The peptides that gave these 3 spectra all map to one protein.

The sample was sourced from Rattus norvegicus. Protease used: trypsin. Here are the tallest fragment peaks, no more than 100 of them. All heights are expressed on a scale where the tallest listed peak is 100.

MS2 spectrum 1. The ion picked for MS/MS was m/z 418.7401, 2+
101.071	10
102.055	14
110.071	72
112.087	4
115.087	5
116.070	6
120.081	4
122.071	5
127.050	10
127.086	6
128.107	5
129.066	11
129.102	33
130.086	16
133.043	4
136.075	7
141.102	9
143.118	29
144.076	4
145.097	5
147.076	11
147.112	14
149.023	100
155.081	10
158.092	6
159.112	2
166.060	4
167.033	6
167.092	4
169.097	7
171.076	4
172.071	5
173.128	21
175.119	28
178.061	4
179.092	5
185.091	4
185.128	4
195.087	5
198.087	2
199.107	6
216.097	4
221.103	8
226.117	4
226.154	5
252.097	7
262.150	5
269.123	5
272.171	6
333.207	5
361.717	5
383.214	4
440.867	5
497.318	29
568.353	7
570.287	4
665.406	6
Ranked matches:
#1 NGPAPKPR (very high, 99%)
Explained peaks: 112.087 = Imm-R-17, 144.076 = a2, 158.092 = y1-17, 172.071 = b2, 175.119 = y1, 252.097 = b3-17, 269.123 = b3, 272.171 = y2, 333.207 = y6^2, 361.717 = y7^2, 497.318 = y4, 568.353 = y5, 665.406 = y6

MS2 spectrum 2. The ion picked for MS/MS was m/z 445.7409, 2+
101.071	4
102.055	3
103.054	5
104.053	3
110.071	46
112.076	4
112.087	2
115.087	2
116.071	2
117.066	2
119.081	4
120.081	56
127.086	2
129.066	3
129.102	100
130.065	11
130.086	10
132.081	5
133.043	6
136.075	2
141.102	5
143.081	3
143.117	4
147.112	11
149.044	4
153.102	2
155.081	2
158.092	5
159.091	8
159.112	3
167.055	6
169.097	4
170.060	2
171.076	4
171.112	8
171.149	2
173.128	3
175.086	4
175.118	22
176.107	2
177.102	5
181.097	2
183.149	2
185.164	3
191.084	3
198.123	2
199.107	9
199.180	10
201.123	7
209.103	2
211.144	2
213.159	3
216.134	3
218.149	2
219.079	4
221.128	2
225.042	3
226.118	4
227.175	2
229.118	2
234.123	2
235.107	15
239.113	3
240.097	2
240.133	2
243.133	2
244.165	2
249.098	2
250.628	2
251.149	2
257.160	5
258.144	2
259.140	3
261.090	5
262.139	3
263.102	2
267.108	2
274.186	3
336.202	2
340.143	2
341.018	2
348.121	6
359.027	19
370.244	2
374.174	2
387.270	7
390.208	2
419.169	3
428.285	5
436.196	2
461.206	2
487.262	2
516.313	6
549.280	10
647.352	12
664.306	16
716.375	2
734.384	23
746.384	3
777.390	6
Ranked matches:
#1 (cam)-VSMELVR (high, 90%)
Explained peaks: 102.055 = Imm-E, 104.053 = Imm-M, 112.087 = Imm-R-17, 129.102 = a1, 158.092 = y1-17, 175.118 = y1, 216.134 = a2, 226.118 = b2-18, 257.160 = y2-17, 274.186 = y2, 348.121 = int(SME), 370.244 = y3-17, 374.174 = int(MEL), 387.270 = y3, 461.206 = int(SMEL), 516.313 = y4, 647.352 = y5, 734.384 = y6

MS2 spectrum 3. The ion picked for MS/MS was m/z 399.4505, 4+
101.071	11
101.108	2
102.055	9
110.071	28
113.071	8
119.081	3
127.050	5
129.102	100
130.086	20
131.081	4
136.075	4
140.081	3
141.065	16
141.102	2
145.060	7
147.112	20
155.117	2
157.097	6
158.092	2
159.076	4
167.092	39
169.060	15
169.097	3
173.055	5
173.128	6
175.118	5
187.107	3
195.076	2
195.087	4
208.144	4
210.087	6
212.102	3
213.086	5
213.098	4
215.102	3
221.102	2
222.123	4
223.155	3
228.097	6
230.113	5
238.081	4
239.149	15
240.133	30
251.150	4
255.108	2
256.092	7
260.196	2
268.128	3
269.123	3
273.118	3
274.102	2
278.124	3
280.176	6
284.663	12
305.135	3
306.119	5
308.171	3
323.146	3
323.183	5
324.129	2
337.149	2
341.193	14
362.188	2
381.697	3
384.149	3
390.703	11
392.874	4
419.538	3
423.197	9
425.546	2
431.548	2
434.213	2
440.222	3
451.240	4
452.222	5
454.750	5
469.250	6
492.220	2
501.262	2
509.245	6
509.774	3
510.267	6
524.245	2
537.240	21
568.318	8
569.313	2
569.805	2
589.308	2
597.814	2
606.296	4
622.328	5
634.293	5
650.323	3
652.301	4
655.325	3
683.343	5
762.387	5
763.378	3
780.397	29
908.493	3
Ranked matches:
#1 EGVDGTQKPDVQH(cam)K (high, 90%)
Explained peaks: 101.071 = Imm-Q, 101.108 = Imm-K, 102.055 = a1, 110.071 = Imm-H, 129.102 = y1-18, 130.086 = y1-17, 147.112 = y1, 159.076 = a2, 169.060 = b2-18, 256.092 = int(DGT-18), 268.128 = b3-18, 274.102 = int(DGT), 284.663 = y4^2, 323.183 = y2-18, 341.193 = y2, 381.697 = y6-18^2, 390.703 = y6^2, 451.240 = y3-18, 452.222 = y3-17, 454.750 = y7^2, 469.250 = y3, 509.774 = y8-18^2, 510.267 = y8-17^2, 537.240 = int(DVQH(cam)), 568.318 = y4, 597.814 = y10^2, 634.293 = int(PDVQH(cam)), 655.325 = y11^2, 683.343 = y5, 762.387 = y6-18, 763.378 = y6-17, 780.397 = y6, 908.493 = y7

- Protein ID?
  Alpha-1B-glycoprotein (A1bg, Q9EPH1).

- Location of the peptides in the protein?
  EGVDGTQKPDVQHK (167-180), NGPAPKPR (415-422), VSMELVR (448-454).

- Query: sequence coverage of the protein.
  The peptides cover 29 of the 513 residues, i.e. 6%.